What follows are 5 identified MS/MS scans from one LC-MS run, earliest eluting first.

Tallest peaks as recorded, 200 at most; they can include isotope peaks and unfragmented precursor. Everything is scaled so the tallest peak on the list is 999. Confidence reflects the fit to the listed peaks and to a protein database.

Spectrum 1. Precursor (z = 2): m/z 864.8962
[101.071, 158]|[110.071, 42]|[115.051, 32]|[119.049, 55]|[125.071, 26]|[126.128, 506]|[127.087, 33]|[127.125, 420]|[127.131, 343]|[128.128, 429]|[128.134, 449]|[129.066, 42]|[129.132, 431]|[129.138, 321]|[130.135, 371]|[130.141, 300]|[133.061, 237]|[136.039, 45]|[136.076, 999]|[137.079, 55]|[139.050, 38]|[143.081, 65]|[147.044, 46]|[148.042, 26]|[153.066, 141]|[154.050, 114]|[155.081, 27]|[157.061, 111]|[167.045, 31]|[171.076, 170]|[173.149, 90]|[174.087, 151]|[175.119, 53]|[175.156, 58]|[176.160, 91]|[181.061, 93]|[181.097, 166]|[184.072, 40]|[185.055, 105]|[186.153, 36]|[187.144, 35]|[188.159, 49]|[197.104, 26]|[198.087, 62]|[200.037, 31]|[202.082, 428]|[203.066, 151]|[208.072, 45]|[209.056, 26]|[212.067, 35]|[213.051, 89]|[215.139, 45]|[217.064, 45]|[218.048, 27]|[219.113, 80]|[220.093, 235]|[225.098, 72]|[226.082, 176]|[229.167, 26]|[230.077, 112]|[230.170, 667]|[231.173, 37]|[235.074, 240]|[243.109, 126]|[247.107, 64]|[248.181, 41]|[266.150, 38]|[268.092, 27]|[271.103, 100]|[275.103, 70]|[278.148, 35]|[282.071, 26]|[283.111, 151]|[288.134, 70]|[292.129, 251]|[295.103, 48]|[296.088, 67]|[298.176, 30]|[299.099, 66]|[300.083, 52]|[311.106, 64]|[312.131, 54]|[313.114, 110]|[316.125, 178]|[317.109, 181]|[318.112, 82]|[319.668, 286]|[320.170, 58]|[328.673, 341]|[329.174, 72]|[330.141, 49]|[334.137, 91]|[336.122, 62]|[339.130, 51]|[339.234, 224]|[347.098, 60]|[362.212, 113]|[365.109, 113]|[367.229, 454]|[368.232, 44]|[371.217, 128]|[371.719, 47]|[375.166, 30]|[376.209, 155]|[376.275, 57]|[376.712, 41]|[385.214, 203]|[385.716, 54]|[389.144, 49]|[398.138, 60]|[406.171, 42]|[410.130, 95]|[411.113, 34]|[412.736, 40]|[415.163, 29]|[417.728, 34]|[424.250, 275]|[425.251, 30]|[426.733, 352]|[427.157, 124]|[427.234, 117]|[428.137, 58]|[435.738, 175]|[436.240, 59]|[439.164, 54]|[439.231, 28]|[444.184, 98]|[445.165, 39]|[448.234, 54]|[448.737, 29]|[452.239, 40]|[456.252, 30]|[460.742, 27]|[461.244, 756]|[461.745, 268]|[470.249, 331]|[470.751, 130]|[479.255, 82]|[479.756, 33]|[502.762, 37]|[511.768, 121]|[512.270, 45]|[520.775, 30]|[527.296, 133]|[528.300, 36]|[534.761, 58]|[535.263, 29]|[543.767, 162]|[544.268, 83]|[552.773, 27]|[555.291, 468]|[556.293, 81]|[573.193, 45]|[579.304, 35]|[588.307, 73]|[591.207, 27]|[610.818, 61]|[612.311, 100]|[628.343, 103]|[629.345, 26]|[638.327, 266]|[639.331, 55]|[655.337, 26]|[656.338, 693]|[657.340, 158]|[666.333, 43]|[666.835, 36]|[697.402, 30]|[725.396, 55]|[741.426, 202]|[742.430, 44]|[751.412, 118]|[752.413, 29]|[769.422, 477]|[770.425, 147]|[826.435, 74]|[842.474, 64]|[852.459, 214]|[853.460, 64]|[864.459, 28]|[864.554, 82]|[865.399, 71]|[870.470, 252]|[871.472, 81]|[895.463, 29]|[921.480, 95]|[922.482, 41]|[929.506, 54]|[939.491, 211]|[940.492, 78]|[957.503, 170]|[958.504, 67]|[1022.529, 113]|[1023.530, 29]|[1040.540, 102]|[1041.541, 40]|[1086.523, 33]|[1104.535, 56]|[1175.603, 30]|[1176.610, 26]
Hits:
1. [TMT6plex]-HGMTLTSM[Oxidation]YQNSN: 99%
Peak identities:
136.08 immonium Y
656.34 b4
230.17 intact tag
126.13 reporter
769.42 b5
555.29 b3
367.23 b1
128.13 reporter
129.13 reporter
128.13 reporter
202.08 y2-H2O
127.13 reporter
130.14 reporter
426.73 b6-H2O++
127.13 reporter
470.25 b7-H2O++
129.14 reporter
130.14 reporter
424.25 b2
638.33 b4-H2O
870.47 b6
292.13 int(YQ)
235.07 int(SM[Oxidation])
133.06 y1
220.09 y2
339.23 a1
852.46 b6-H2O
939.49 b7-H2O
741.43 a5
317.11 y3-NH3
316.13 y3-H2O
435.74 b6++
957.50 b7
543.77 b8-H2O++
101.07 immonium Q
657.34 b4 isotope
203.07 y2-NH3
283.11 int(M[Oxidation]Y-CO)
770.43 b5 isotope
527.30 a3
470.75 b7-H2O++ isotope
243.11 int(QN)
751.41 b5-H2O
427.23 b6-H2O++ isotope
628.34 a4
1040.54 b8-CH4SO
444.18 y4-H2O
334.14 y3
544.27 b8-H2O++ isotope
318.11 int(TSM[Oxidation]-H2O)
479.26 b7++
871.47 b6 isotope
556.29 b3 isotope
940.49 b7-H2O isotope
958.50 b7 isotope
311.11 int(M[Oxidation]Y)
853.46 b6-H2O isotope
842.47 a6
336.12 int(TSM[Oxidation])
398.14 int(SM[Oxidation]Y)
436.24 b6++ isotope
1104.54 b8
137.08 immonium Y isotope
639.33 b4-H2O isotope
929.51 a7
439.16 int(M[Oxidation]YQ)
312.13 int(QNS-H2O)
330.14 int(QNS)
215.14 int(TL)
217.06 int(SM[Oxidation]-H2O)
742.43 a5 isotope
368.23 b1 isotope
406.17 int(YQN)
110.07 immonium H
1041.54 b8-CH4SO isotope
445.17 y4-NH3
231.17 intact tag isotope
528.30 a3 isotope
187.14 int(TL-CO)
1086.52 b8-H2O
479.76 b7++ isotope
115.05 y1-H2O
425.25 b2 isotope
752.41 b5-H2O isotope
552.77 b8++
629.35 a4 isotope

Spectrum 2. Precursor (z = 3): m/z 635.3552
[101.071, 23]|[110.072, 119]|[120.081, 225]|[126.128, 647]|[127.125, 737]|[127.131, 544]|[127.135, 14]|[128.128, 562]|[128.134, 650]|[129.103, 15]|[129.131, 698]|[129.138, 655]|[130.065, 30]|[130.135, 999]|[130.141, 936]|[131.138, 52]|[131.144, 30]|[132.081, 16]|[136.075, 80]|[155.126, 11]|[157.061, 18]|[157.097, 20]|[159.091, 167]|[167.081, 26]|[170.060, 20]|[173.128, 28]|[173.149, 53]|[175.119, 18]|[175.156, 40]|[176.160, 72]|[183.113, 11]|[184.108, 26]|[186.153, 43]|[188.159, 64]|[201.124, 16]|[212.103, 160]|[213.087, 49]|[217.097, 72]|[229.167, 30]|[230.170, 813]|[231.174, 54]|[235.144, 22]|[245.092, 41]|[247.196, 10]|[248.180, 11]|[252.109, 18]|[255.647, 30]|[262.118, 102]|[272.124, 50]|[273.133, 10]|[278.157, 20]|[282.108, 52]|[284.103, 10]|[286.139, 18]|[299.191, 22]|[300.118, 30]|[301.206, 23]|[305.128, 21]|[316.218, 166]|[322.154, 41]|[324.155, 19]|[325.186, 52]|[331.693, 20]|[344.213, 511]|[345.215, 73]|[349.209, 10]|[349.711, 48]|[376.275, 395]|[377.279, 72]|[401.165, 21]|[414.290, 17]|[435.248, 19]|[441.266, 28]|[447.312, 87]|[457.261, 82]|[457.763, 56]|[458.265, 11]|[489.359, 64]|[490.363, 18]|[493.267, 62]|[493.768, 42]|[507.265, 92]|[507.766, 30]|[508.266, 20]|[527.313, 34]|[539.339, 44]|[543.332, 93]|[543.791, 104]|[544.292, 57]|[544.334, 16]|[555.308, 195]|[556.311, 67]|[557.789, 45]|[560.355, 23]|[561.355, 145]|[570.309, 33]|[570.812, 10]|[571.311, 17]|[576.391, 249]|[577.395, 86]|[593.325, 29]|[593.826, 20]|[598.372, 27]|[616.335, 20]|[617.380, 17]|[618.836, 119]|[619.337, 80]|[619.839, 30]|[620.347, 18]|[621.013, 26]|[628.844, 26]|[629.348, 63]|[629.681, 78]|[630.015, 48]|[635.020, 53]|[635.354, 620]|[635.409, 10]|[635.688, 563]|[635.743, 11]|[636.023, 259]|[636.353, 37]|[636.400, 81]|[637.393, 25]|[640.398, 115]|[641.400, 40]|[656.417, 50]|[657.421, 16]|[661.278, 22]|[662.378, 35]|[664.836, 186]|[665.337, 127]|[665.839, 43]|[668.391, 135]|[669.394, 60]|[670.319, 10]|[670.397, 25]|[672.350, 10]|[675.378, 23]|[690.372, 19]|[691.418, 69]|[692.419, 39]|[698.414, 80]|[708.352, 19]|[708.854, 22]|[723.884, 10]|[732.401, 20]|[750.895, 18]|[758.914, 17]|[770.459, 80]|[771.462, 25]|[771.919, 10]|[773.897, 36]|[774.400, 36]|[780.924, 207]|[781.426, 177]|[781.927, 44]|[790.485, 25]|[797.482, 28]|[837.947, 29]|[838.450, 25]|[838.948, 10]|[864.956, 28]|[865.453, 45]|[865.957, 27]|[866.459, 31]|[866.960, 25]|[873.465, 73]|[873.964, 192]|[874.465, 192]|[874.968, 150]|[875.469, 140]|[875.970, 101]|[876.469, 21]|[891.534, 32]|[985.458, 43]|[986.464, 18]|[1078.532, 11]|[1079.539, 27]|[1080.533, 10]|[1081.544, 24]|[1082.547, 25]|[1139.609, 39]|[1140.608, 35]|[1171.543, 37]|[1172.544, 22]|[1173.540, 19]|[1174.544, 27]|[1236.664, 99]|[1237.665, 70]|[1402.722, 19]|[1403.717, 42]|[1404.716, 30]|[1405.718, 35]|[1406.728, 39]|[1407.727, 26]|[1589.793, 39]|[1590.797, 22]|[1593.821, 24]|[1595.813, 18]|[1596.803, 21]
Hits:
1. [TMT6plex]-NPNLPPETVDSLK[TMT6plex] with a sodium ion in place of a proton (+21.982 Da) (unlocalised): 90%
Peak identities:
130.14 reporter
130.14 reporter
230.17 intact tag
127.13 reporter
129.13 reporter
129.14 reporter
128.13 reporter
126.13 reporter
635.35 prec+++
635.69 prec+++ isotope
128.13 reporter
127.13 reporter
344.21 b1
376.28 y1
636.02 prec+++ 2nd isotope
576.39 y3
780.92 y12++
555.31 b3
781.43 y12++ isotope
316.22 a1
668.39 b4
618.84 y9++
640.40 a4
1236.66 y9
577.40 y3 isotope
619.34 y9++ isotope
629.68 prec-H2O+++ isotope
345.22 b1 isotope
377.28 y1 isotope
1237.67 y9 isotope
691.42 y4
556.31 b3 isotope
489.36 y2
629.35 prec-H2O+++
669.39 b4 isotope
231.17 intact tag isotope
325.19 int(PNL)
131.14 reporter
630.02 prec-H2O+++ 2nd isotope
781.93 y12++ 2nd isotope
641.40 a4 isotope
1139.61 y8
692.42 y4 isotope
636.35 prec+++ 3rd isotope
1140.61 y8 isotope
527.31 a3
570.31 y8++
891.53 y6
131.14 reporter
619.84 y9++ 2nd isotope
441.27 b2
670.40 b4 2nd isotope
790.49 y5
675.38 y10++
661.28 int(PPE[Cation:Na]TVD)
732.40 y11++
490.36 y2 isotope
127.14 reporter
723.88 y11-NH3++
670.32 int(PNLPPE[Cation:Na])
771.92 y12-H2O++
570.81 y8++ isotope

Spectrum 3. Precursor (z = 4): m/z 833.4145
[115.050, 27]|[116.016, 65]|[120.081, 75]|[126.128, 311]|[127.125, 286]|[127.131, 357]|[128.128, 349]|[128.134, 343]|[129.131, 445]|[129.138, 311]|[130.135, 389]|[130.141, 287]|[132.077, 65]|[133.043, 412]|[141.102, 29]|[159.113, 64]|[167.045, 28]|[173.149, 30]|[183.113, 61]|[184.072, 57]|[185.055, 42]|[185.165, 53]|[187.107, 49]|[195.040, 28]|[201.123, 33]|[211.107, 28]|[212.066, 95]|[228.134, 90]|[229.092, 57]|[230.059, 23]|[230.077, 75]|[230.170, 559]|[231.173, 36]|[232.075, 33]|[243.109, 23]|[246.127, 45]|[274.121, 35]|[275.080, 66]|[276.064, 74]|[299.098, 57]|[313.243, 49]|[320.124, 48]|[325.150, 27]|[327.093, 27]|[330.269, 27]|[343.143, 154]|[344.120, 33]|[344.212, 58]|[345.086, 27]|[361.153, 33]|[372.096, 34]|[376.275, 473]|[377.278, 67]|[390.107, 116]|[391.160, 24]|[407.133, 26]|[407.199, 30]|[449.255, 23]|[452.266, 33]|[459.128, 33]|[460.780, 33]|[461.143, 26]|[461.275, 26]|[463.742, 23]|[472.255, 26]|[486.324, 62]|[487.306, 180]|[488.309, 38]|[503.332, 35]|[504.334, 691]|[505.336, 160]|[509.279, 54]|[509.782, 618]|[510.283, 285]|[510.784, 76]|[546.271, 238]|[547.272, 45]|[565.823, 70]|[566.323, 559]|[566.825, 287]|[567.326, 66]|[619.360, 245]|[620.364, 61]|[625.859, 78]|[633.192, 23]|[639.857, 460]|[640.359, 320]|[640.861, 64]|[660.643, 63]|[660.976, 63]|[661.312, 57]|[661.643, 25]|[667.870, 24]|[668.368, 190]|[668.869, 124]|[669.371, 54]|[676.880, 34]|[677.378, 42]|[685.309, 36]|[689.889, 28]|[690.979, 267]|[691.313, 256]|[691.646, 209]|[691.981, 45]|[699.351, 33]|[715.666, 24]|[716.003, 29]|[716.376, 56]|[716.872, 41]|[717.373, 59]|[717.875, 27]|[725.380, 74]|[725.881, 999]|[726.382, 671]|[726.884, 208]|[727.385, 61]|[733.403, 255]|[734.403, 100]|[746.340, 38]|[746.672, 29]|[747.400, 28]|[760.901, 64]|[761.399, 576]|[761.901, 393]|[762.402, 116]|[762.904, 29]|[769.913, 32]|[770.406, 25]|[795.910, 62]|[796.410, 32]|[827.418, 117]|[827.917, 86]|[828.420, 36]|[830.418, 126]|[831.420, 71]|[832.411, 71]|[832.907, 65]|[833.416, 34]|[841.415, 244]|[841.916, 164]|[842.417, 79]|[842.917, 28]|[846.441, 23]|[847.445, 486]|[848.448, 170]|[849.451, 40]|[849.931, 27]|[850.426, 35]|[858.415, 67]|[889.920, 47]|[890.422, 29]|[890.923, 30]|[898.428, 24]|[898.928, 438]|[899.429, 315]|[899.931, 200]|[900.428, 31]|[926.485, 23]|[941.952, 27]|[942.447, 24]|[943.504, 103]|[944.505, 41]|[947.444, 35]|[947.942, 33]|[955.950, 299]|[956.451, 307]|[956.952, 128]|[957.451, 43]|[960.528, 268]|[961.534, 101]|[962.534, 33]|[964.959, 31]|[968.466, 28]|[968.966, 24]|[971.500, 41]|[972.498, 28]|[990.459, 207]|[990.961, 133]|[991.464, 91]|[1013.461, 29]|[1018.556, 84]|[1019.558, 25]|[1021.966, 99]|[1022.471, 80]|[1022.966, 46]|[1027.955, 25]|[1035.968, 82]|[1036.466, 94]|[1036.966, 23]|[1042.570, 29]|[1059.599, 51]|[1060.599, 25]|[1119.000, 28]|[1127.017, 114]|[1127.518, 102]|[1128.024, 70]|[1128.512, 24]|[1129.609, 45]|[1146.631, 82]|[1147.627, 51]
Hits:
1. [TMT6plex]-NSDK[TMT6plex]DIFGDAC[Carbamidomethyl]DNC[Carbamidomethyl]LSVLNNDQK[TMT6plex] with an M+1 precursor: 99%
Peak identities:
725.88 b9++
504.33 y2
726.38 b9++ isotope
509.78 b5++
761.40 b10++
230.17 intact tag
566.32 b6++
847.45 y5
376.28 y1
639.86 b7++
129.13 reporter
898.93 b12++
133.04 immonium C(cam)
761.90 b10++ isotope
130.14 reporter
127.13 reporter
128.13 reporter
128.13 reporter
640.36 b7++ isotope
899.43 b12++ isotope
126.13 reporter
129.14 reporter
956.45 b13++ isotope
955.95 b13++
566.83 b6++ isotope
130.14 reporter
127.13 reporter
510.28 b5++ isotope
960.53 y6
733.40 y4
619.36 y3
841.42 b11++
546.27 b3
726.88 b9++ 2nd isotope
899.93 b12++ 2nd isotope
668.37 b8++
487.31 y2-NH3
848.45 y5 isotope
841.92 b11++ isotope
505.34 y2 isotope
343.14 int(C[Carbamidomethyl]LS-H2O)
956.95 b13++ 2nd isotope
830.42 y5-NH3
668.87 b8++ isotope
390.11 int(C[Carbamidomethyl]DN)
762.40 b10++ 2nd isotope
1127.02 b16-H2O++
943.50 y6-NH3
1127.52 b16-H2O++ isotope
961.53 y6 isotope
734.40 y4 isotope
1036.47 b14++ isotope
228.13 int(LN)
1018.56 b5
1035.97 b14++
1146.63 y8
842.42 b11++ 2nd isotope
510.78 b5++ 2nd isotope
230.08 int(DN)
120.08 immonium F
276.06 int(C[Carbamidomethyl]D)
831.42 y5-NH3 isotope
1128.02 b16-H2O++ 2nd isotope
377.28 y1 isotope
275.08 int(NC[Carbamidomethyl])
567.33 b6++ 2nd isotope
159.11 int(SV-CO)
640.86 b7++ 2nd isotope
486.32 y2-H2O
727.39 b9++ 3rd isotope
183.11 int(LS-H2O)
620.36 y3 isotope
717.37 b9-NH3++
344.21 b1
229.09 int(NN)
716.38 y4-NH3
669.37 b8++ 2nd isotope
1059.60 y7
1147.63 y8 isotope
187.11 int(SV)
320.12 int(FGD)
889.92 b12-H2O++
547.27 b3 isotope
1129.61 y8-NH3
246.13 int(C[Carbamidomethyl]L-CO)
957.45 b13++ 3rd isotope
944.51 y6-NH3 isotope
849.45 y5 2nd isotope
488.31 y2-NH3 isotope
231.17 intact tag isotope
274.12 int(C[Carbamidomethyl]L)
947.44 b13-NH3++
962.53 y6 2nd isotope
344.12 int(NND)
361.15 int(C[Carbamidomethyl]LS)
201.12 int(LS)
232.08 int(AC[Carbamidomethyl])
947.94 b13-NH3++ isotope
452.27 b4++
900.43 b12++ 3rd isotope
890.92 b12-H2O++ 2nd isotope
890.42 b12-H2O++ isotope
762.90 b10++ 3rd isotope
1042.57 y7-NH3
842.92 b11++ 3rd isotope
717.88 b9-NH3++ isotope
461.14 int(AC[Carbamidomethyl]DN)
472.26 y6-NH3++
1060.60 y7 isotope
1019.56 b5 isotope
391.16 int(FGDA)
1036.97 b14++ 2nd isotope

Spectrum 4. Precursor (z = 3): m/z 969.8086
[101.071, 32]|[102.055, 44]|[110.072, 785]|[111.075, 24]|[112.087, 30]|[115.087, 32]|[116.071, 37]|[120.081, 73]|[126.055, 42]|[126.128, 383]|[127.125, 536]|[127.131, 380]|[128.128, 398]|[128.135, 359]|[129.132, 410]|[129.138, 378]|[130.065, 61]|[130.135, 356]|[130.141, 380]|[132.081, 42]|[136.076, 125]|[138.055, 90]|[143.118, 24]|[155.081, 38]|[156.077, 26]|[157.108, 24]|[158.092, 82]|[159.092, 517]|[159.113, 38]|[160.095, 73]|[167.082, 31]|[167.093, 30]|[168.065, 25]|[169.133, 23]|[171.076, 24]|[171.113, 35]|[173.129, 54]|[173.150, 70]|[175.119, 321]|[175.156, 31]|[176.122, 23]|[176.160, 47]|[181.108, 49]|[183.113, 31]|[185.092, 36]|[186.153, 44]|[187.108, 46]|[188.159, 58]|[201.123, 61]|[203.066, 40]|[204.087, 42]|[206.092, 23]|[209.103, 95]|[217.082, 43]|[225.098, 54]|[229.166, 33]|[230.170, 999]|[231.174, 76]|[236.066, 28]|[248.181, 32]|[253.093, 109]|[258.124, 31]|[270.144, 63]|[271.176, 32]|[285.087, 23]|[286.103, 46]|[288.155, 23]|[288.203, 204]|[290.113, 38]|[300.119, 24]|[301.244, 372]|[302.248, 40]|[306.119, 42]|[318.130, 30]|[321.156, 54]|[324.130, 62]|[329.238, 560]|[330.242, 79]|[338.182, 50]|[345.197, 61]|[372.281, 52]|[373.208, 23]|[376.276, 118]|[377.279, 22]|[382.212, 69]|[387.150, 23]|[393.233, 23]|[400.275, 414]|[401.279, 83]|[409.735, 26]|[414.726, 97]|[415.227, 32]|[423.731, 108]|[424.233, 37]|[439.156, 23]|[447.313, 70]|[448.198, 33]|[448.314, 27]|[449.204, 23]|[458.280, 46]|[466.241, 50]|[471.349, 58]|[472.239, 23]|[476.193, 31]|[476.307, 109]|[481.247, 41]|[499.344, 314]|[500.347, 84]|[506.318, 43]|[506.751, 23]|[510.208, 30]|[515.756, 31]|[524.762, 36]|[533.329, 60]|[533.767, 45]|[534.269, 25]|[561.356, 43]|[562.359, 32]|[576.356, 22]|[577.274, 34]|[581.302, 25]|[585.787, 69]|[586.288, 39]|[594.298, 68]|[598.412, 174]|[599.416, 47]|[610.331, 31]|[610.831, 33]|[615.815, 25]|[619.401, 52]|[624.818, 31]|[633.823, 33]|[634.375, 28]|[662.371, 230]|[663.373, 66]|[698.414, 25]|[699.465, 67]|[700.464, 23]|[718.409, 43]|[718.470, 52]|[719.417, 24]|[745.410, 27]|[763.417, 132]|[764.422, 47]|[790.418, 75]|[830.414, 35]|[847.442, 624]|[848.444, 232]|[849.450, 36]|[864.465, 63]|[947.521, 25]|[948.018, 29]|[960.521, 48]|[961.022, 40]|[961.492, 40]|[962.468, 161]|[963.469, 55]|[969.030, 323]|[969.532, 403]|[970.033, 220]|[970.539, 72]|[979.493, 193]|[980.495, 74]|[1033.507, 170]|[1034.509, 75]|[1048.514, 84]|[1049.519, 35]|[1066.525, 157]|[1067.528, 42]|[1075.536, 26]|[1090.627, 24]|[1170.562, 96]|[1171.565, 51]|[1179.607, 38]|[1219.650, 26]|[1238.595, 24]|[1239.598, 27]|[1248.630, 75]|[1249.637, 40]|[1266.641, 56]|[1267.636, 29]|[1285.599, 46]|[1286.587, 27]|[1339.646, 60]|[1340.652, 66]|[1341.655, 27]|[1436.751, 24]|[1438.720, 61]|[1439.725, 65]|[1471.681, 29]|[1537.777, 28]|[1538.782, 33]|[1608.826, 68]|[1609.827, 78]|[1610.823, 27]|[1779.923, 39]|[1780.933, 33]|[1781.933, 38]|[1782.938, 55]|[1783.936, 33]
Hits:
1. [TMT6plex]-VFGETTN[Deamidated]SLSVAWDHADGPVQQYR: 99%
Peak identities:
230.17 intact tag
110.07 immonium H
847.44 y7
329.24 b1
127.13 reporter
159.09 immonium W
129.13 reporter
128.13 reporter
126.13 reporter
127.13 reporter
130.14 reporter
129.14 reporter
301.24 a1
128.14 reporter
130.14 reporter
175.12 y1
848.44 y7 isotope
662.37 b4
979.49 b7
1033.51 y9
962.47 y8
1066.53 b8
763.42 b5
136.08 immonium Y
476.31 b2
253.09 int(DH)
1170.56 y10
209.10 int(HA)
1048.51 b8-H2O
158.09 y1-NH3
330.24 b1 isotope
231.17 intact tag isotope
790.42 y6
1034.51 y9 isotope
1248.63 b10-H2O
980.50 b7 isotope
120.08 immonium F
160.10 immonium W isotope
382.21 int(GPVQ)
585.79 y10++
594.30 y4
663.37 b4 isotope
864.47 b6
270.14 int(SLS-H2O)
324.13 int(DHA)
201.12 int(SL)
533.33 b3
1266.64 b10
963.47 y8 isotope
225.10 int(DH-CO)
173.13 int(SL-CO)
321.16 y2-NH3
1171.57 y10 isotope
466.24 y3
338.18 y2
181.11 int(HA-CO)
764.42 b5 isotope
187.11 int(SV)
1285.60 y11
102.06 immonium E
217.08 int(TN[Deamidated])
1067.53 b8 isotope
1249.64 b10-H2O isotope
203.07 int(N[Deamidated]S)
302.25 a1 isotope
586.29 y10++ isotope
1179.61 b9
155.08 int(GP)
159.11 int(SV-CO)
849.45 y7 2nd isotope
171.11 int(VA)
830.41 y7-NH3
1049.52 b8-H2O isotope
577.27 y4-NH3
101.07 immonium Q
258.12 int(AW)
183.11 int(SL-H2O)
510.21 int(AWDH)
318.13 int(TTN[Deamidated])
112.09 immonium R-NH3
1267.64 b10 isotope
1471.68 y12
634.38 a4
745.41 b5-H2O
1436.75 b12
143.12 int(VA-CO)
111.08 immonium H isotope
157.11 y1-H2O
300.12 int(TTN[Deamidated]-H2O)
176.12 y1 isotope
288.16 int(SLS)
439.16 int(DHAD)

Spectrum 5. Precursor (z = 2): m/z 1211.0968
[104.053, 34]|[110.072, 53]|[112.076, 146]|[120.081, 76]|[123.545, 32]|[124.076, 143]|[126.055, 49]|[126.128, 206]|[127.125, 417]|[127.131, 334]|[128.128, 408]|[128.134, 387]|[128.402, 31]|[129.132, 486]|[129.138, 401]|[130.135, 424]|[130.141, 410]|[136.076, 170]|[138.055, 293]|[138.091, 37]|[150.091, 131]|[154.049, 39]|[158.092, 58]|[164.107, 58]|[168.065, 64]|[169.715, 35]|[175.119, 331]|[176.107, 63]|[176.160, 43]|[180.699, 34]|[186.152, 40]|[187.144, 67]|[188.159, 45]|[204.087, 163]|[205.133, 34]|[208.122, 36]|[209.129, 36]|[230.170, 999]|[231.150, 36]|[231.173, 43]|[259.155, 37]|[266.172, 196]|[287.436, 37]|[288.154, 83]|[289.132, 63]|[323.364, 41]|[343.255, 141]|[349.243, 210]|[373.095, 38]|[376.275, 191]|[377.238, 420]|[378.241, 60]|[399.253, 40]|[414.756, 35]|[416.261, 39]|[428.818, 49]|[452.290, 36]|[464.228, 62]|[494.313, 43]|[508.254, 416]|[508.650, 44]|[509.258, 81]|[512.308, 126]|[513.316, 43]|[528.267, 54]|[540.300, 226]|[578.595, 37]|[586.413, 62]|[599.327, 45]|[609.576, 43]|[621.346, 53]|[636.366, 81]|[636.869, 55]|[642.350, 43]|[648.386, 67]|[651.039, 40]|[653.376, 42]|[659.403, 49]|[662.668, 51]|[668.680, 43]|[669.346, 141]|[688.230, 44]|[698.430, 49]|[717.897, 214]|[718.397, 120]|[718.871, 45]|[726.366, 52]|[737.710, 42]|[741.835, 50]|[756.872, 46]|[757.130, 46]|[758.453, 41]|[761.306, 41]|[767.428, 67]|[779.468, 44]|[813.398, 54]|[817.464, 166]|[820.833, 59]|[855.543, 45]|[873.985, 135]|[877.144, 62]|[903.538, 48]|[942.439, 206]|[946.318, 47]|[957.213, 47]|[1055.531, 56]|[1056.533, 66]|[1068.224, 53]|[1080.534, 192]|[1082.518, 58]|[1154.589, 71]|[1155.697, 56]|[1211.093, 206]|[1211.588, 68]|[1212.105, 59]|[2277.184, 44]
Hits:
1. [TMT6plex]-FYEGSELVADSGVTIDTTMR with an M+1 precursor: 99%
Peak identities:
230.17 intact tag
129.13 reporter
130.14 reporter
377.24 b1
127.13 reporter
508.25 y4
130.14 reporter
128.13 reporter
129.14 reporter
128.13 reporter
127.13 reporter
175.12 y1
540.30 b2
349.24 a1
126.13 reporter
942.44 b6
1080.53 y10
136.08 immonium Y
669.35 b3
512.31 a2
509.26 y4 isotope
120.08 immonium F
1154.59 b8
1056.53 b7 isotope
289.13 y2-NH3
378.24 b1 isotope
158.09 y1-NH3
1055.53 b7
813.40 b5
726.37 b4
513.32 a2 isotope
231.17 intact tag isotope
104.05 immonium M

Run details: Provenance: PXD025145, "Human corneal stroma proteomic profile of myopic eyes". Sample species: Homo sapiens. Experimental condition: run type: fraction series; material: corneal stroma tissue (surgical lenticule); clinical group: myopia; tmt channels: low myopia (3 pools) and high myopia (3 pools); fraction: fraction 5. The sample was digested using trypsin. Mass spectrometer Q Exactive, fragmentation HCD.